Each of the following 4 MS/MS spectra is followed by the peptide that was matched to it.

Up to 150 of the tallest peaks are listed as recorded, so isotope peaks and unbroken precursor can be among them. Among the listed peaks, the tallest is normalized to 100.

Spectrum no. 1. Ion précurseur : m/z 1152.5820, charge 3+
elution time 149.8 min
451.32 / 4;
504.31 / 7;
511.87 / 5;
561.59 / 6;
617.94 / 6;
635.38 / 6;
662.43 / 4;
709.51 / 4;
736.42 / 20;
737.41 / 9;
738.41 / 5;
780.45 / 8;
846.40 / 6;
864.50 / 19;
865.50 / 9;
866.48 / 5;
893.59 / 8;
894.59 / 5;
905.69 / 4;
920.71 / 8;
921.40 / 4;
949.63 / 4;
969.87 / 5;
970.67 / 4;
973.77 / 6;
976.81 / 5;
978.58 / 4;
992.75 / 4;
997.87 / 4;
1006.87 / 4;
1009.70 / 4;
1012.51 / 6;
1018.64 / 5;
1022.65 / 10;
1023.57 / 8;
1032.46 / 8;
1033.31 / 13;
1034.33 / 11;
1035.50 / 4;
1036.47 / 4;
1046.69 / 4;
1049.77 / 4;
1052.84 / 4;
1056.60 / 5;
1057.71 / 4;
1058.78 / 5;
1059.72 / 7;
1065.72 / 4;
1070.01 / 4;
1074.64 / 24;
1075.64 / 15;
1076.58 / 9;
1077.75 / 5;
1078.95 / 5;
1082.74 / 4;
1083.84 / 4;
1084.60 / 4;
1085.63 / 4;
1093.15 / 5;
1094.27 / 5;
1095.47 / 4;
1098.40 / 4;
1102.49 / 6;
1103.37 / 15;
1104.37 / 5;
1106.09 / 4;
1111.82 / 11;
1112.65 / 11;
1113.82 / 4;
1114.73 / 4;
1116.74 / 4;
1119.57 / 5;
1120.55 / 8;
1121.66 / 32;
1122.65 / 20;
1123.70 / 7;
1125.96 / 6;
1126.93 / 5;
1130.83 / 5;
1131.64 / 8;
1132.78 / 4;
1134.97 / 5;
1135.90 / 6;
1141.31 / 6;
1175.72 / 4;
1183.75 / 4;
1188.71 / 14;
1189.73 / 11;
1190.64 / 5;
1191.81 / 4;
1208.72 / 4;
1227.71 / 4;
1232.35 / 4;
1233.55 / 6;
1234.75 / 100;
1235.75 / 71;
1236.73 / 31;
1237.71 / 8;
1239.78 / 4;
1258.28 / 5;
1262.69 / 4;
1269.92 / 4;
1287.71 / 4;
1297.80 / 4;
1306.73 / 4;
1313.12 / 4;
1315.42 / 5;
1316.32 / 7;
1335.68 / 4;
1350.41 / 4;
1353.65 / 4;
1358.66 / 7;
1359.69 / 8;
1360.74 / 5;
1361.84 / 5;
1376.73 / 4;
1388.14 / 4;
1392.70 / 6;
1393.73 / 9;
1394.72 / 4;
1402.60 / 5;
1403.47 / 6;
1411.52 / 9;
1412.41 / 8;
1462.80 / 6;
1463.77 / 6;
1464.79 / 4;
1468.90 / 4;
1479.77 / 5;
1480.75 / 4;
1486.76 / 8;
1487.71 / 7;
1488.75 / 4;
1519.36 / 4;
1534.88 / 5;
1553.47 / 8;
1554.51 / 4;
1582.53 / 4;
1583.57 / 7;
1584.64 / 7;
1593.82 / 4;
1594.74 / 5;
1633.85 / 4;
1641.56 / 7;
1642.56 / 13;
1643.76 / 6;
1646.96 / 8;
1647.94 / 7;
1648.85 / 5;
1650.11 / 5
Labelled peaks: y4 504.31, y5 635.38, y6 736.42, y7 864.50, y9 1074.64, y10 1188.71, y11 1335.68, y12 1392.70, y13 1479.77, y14 1593.82, y20^2 1111.82, b4 709.51, b5 780.45, b6 893.59, b7 1022.65, b8 1121.66, b9 1234.75, b13 1646.96, b17^2 1032.46, b24^2 1411.52, y9-H2O 1056.60, y6 M+1 737.41, y7 M+1 865.50, b6 M+1 894.59, b7 M+1 1023.57, y9 M+1 1075.64, b8 M+1 1122.65, y10 M+1 1189.73, b9 M+1 1235.75, y13 M+1 1480.75, y14 M+1 1594.74, b13 M+1 1647.94
Top hit: [TMTpro]-AFADALEVIPMALSENSGM[Oxidation]NPIQTMTEVR
Match confidence: 0.98
Chemical formula: C142[13C]7H244N36[15N]2O49S3
Bond coverage: 17 of 28
From protein: T-complex protein 1 subunit epsilon (CCT5, P48643)
Measured neutral mass: 3454.724 Da

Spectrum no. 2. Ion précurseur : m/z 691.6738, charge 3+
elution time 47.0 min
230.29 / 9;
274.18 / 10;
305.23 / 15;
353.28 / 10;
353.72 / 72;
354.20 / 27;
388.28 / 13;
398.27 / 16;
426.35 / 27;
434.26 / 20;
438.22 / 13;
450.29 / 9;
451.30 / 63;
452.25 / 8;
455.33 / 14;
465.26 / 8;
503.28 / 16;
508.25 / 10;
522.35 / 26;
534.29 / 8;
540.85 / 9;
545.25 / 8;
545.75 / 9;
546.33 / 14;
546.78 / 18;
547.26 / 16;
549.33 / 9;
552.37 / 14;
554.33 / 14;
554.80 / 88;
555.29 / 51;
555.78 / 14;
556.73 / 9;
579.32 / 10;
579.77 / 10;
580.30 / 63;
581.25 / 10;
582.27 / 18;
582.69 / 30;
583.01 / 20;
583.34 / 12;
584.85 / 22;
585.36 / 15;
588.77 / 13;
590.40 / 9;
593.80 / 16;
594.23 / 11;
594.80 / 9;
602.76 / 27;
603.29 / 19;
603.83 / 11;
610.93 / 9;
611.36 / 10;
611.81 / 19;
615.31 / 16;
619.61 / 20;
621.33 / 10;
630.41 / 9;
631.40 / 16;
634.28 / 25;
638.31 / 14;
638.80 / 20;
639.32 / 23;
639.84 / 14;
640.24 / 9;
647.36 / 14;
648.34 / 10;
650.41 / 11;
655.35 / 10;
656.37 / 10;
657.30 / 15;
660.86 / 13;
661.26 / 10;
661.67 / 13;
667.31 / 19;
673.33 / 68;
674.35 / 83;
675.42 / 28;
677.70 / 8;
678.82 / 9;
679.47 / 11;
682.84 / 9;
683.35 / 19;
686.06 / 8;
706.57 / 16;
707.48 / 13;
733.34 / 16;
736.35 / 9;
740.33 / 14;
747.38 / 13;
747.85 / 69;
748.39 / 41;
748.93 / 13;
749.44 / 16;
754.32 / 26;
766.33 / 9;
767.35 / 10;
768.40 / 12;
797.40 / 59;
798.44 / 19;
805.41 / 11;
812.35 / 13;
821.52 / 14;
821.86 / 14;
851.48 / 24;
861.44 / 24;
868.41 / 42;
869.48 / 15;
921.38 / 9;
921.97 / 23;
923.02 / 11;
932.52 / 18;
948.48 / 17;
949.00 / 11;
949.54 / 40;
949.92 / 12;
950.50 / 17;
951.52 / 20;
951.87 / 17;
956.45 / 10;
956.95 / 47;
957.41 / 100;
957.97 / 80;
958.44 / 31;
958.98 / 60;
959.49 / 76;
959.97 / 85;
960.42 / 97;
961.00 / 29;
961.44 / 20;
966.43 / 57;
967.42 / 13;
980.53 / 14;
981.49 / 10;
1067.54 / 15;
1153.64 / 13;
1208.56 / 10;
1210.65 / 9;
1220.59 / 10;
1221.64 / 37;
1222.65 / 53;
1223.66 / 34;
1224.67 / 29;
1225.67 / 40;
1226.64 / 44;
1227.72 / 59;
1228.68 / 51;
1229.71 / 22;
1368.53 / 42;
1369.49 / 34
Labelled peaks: y1 451.30, y2 580.30, y3 740.33, y4 797.40, y5 868.41, y7^2 546.78, y8 1221.64, y8^2 611.36, b4 736.35, b6 980.53, b7 1067.54, b7^2 534.29, b9^2 638.31, b3-H2O 647.36, y6^2 or y11^3 503.28, y1 M+1 452.25, y2 M+1 581.25, y4 M+1 798.44, y5 M+1 869.48, b6 M+1 981.49
Top hit: [TMTpro]-TC[Carbamidomethyl]VADESHAGC[Carbamidomethyl]EK[TMTpro] via the M+1 peak
Match confidence: 0.90
Chemical formula: C72[13C]14H140N20[15N]4O30S2
Bond coverage: 9 of 12
Measured neutral mass: 2072.000 Da (M+1 peak)

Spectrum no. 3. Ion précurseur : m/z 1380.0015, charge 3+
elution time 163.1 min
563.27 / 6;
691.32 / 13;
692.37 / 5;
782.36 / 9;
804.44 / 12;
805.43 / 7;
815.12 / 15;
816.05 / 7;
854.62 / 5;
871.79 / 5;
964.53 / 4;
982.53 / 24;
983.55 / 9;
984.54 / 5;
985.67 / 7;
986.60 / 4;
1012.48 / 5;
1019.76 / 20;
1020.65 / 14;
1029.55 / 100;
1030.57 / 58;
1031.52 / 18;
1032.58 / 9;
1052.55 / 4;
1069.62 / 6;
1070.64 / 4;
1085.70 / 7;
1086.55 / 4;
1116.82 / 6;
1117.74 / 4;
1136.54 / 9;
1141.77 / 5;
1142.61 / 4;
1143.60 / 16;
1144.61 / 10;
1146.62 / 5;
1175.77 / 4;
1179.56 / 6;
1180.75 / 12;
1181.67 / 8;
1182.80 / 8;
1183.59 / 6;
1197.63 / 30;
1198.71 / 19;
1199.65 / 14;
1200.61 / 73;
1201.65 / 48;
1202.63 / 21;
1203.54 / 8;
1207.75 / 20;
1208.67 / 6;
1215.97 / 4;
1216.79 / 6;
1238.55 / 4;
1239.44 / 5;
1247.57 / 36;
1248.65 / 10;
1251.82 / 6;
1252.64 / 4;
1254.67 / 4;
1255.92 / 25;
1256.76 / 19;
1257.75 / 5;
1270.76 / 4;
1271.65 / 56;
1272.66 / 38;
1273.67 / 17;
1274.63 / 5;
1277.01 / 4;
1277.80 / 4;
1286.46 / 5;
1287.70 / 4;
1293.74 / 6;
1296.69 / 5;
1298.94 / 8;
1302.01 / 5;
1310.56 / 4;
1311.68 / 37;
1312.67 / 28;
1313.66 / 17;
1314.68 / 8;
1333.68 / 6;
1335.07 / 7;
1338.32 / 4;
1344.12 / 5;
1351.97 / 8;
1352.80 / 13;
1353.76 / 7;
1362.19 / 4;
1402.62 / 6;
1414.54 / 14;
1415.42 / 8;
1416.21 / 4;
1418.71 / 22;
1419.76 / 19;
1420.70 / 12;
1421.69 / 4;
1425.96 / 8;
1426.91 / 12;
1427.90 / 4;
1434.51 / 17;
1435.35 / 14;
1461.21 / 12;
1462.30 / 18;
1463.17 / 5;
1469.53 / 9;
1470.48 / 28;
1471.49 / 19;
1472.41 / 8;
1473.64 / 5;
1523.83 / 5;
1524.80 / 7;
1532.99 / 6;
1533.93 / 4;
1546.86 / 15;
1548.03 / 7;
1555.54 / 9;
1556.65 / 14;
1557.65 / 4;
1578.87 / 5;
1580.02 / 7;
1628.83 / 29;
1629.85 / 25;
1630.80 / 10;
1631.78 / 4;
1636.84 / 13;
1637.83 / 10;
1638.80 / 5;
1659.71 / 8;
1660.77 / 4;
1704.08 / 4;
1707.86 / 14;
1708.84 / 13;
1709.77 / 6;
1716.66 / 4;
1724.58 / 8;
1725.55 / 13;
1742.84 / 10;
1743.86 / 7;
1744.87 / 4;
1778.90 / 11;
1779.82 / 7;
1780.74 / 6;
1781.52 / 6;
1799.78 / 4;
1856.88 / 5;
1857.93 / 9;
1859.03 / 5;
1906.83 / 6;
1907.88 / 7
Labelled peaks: y4 563.27, y5 691.32, y6 804.44, y8 1029.55, y9 1143.60, y10 1200.61, y11 1271.65, y12 1418.71, y14 1628.83, y14^2 815.12, y16 1856.88, y17^2 985.67, y20^2 1180.75, y22^2 1251.82, y25^2 1414.54, y28^2 1578.87, b4 782.36, b6 982.53, b7 1069.62, b8 1197.63, b9 1311.68, b11 1523.83, b12 1636.84, b13 1707.86, b14 1778.90, b20^2 1255.92, b23^2 1434.51, b26^2 1555.54, y8-NH3 1012.48, y26-H2O^2 1462.30, b6-H2O 964.53, b7-NH3 1052.55, b8-H2O 1179.56, y15 or y31^2 1742.84, y5 M+1 692.37, y6 M+1 805.43, b6 M+1 983.55, y8 M+1 1030.57, b7 M+1 1070.64, y9 M+1 1144.61, y10 M+1 1201.65, y11 M+1 1272.66, b9 M+1 1312.67, y12 M+1 1419.76, y14 M+1 1629.85, b12 M+1 1637.83, b13 M+1 1708.84, b14 M+1 1779.82
Top hit: [TMTpro]-SMMQSLSQNPDLAAQMMLNNPLFAGNPQLQEQMR
Match confidence: 0.99
Chemical formula: C168[13C]7H286N48[15N]2O55S5
Bond coverage: 20 of 33
From protein: Ubiquilin-1 (UBQLN1, Q9UMX0)
Measured neutral mass: 4136.983 Da

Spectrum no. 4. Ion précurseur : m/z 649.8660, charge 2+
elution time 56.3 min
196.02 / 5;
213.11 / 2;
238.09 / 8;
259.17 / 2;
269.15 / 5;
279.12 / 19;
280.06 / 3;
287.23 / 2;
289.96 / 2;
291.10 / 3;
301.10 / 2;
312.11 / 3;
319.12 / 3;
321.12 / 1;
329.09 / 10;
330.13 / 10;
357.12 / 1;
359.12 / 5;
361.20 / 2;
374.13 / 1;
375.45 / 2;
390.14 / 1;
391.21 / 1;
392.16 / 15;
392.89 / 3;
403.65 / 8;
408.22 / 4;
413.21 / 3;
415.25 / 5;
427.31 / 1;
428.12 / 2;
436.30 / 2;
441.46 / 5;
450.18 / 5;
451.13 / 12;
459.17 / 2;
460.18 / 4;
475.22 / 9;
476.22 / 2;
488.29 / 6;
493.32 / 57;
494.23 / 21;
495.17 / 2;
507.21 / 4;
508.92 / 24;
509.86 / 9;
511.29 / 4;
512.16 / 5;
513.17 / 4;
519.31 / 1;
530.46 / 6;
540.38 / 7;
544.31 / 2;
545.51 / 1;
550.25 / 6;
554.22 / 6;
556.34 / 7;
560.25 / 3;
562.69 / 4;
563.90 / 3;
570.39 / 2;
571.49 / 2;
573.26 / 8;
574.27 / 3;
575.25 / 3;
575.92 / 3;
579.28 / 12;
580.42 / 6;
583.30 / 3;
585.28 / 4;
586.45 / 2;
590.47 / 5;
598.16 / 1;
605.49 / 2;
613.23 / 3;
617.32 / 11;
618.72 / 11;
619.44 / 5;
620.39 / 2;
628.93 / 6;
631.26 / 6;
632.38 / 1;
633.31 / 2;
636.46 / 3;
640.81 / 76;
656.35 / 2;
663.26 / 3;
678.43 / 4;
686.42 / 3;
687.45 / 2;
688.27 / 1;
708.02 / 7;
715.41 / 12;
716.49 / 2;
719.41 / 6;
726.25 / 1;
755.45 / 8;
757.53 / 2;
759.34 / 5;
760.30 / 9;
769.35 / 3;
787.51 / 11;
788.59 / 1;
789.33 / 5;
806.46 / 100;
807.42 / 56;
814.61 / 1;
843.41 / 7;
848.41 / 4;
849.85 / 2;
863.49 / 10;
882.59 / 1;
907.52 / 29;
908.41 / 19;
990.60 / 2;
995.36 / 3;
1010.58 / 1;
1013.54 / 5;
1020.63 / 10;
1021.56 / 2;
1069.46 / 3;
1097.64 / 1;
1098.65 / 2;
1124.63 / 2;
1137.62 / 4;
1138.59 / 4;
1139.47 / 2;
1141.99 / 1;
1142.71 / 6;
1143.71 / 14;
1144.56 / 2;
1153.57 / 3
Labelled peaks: y4 806.46, y5 907.52, y6 1020.63, y7^2 579.28, b2 279.12, b3 392.16, b4 493.32, b5 590.47, b6 719.41, b7 848.41, b4-H2O 475.22, precursor-H2O^2 640.81, b4-H2O M+1 476.22, b4 M+1 494.23, y4 M+1 807.42, y5 M+1 908.41, y6 M+1 1021.56
Top hit: [Acetyl]-VHLTPEEK[TMTpro]
Match confidence: 0.99
Chemical formula: C52[13C]7H96N12[15N]2O18
Bond coverage: 7 of 7
Measured neutral mass: 1297.717 Da

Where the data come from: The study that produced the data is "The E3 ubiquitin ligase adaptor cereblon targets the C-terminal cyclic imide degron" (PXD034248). Material from Homo sapiens was analysed. Immunoprecipitates were reduced, alkylated, digested on S-Trap micro columns with trypsin, TMT-labelled, pooled, and split by high-pH reversed-phase into fractions. They were analysed by LC-MS/MS on Orbitrap Fusion Lumos and LTQ Orbitrap Velos. Protein digestion was performed with trypsin. Acquired with CID fragmentation. Low-resolution MS/MS; allow 0.5 m/z on fragment masses.